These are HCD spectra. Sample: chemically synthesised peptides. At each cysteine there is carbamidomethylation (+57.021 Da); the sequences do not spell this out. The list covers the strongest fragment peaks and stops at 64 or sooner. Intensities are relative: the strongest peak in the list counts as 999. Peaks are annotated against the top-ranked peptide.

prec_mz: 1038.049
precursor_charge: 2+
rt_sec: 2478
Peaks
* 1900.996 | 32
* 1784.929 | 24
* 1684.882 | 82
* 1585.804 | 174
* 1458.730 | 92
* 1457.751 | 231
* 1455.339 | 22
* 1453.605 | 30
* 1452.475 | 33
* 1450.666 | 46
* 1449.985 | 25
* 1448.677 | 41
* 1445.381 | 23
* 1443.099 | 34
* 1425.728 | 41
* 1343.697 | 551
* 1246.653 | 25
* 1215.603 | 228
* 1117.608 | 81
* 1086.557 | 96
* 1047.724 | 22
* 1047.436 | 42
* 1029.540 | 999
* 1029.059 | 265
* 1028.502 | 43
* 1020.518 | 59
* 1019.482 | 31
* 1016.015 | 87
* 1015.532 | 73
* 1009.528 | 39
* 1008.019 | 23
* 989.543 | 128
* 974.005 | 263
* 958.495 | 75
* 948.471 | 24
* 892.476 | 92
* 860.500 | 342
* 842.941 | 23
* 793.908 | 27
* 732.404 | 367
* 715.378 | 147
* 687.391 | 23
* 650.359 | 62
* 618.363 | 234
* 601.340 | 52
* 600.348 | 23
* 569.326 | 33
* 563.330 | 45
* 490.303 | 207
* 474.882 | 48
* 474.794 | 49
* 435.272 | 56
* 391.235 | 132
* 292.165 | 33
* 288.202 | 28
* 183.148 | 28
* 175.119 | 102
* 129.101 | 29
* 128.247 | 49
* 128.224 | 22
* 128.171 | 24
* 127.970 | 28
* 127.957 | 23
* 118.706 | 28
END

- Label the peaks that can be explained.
  * 175.119 = y(1)
* 288.202 = y(2)
* 292.165 = b(2)
* 391.235 = b(3)
* 435.272 = y(3)
* 490.303 = b(4)
* 563.330 = y(4)
* 600.348 = b(5)-H2O
* 601.340 = b(5)-NH3
* 618.363 = b(5)
* 650.359 = y(5)
* 715.378 = b(6)-NH3
* 732.404 = b(6)
* 842.941 = y(14)(2+)
* 860.500 = y(7)
* 892.476 = y(15)(2+)
* 958.495 = b(8)
* 974.005 = y(16)(2+)
* 989.543 = y(8)
* 1029.059 = precursor-H2O(2+)
* 1029.540 = precursor-NH3(2+)
* 1086.557 = b(9)
* 1117.608 = y(9)
* 1215.603 = b(10)
* 1246.653 = y(10)
* 1343.697 = y(11)
* 1425.728 = b(12)
* 1457.751 = y(12)
* 1585.804 = y(13)
* 1684.882 = y(14)
* 1900.996 = b(16)

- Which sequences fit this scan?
  KYVVQNPEQEPLSQFLR 99%

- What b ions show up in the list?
  b2, b3, b4, b5, b6, b8, b9, b10, b12 and b16.

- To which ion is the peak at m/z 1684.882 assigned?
  The ion observed at m/z 1684.882 is y(14). It represents the last 14 residues (VQNPEQEPLSQFLR), charge 1+.

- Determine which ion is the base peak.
  Peak at m/z 1029.540, assigned precursor-NH3(2+): the whole peptide after loss of ammonia.

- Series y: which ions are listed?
  y1, y2, y3, y4, y5, y7, y8, y9, y10, y11, y12, y13, y14, y15 and y16.